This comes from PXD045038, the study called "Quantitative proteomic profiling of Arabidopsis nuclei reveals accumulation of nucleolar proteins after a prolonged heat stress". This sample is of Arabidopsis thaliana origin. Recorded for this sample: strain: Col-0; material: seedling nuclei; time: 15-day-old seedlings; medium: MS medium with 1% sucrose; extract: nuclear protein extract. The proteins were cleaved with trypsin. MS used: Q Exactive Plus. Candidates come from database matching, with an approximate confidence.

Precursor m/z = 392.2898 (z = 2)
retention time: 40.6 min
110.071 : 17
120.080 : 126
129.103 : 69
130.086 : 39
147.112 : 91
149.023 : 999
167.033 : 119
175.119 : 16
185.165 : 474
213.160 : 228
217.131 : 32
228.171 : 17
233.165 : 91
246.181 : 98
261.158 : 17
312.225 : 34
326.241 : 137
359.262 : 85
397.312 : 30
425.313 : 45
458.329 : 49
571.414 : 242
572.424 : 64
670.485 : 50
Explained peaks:
y_1-H2O 129.103
y_1-NH3 130.086
y_1 147.112
a_2 185.165
b_2 213.160
y_2-H2O 228.171
y_2 246.181
internal VLV 312.225
b_3 326.241
y_3 359.262
a_4 397.312
b_4 425.313
y_4 458.329
y_5 571.414
y_6 670.485
Best hit: LVLVLVK 50% or IVIVLVK 50%